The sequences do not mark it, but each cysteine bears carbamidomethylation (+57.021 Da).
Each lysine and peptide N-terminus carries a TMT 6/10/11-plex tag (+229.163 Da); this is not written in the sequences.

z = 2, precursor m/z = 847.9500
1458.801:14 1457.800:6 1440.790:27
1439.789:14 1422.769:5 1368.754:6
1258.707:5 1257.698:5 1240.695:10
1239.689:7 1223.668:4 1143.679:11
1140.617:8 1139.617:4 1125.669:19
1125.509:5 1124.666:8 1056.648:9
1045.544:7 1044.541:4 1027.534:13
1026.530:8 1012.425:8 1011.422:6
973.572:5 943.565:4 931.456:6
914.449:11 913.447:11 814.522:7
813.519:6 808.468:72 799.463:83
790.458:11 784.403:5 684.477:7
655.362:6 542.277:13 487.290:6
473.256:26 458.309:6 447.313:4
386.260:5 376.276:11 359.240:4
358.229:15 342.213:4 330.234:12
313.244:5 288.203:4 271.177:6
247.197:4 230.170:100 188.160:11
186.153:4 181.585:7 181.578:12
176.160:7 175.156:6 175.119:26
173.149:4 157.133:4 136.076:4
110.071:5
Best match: QDS[Phospho]LEELIVAIR (prob. 99%)
Formula: C68[13C]4H125N17[15N]O26P; Precursor mass error: -0.0 ppm; Cleavages seen: 8 of 11; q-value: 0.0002; Source protein: DnaJ protein, putative (PF3D7_1473200, Q8IKA6); Precursor neutral mass: 1693.885 Da
Assignments:
- y1 +R, 175.119
- y2 +I, 288.203
- y3 +A, 359.240
- y4 +V, 458.309
- y6 +LI, 684.477
- y7 +E, 813.519
- b1 +Q, 358.229
- b2 +D, 473.256
- b6, 1011.422
- y2-NH3, 271.177
- y3-NH3, 342.213
- y10-H3PO4, 1124.666
- y11-H3PO4, 1239.689
- b3-H3PO4, 542.277
- b4-H3PO4, 655.362
- b5-H3PO4, 784.403
- b6-H3PO4, 913.447
- b7-H3PO4, 1026.530
- b8-H3PO4, 1139.617
- a1, 330.234
- whole tag, 230.170
- b6-H3PO4 13C, 914.449
- y11-H3PO4 13C, 1240.695

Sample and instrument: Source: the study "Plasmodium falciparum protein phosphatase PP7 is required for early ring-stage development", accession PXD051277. Sample: Plasmodium falciparum 3D7. Conditions of this sample: strain: 3D7 DiCre PP7-HA:loxP; material: schizonts (saponin-lysed parasite pellet); medium: RPMI 1640 with Albumax II in human erythrocytes; extract: SMOAC phosphopeptide enrichment, basic reversed-phase fractionation; tmt channels: vehicle (DMSO) vs rapamycin-induced PP7 disruption, 5 each; fraction: fraction 4. Cleaved with trypsin. Measured on Orbitrap Eclipse (HCD).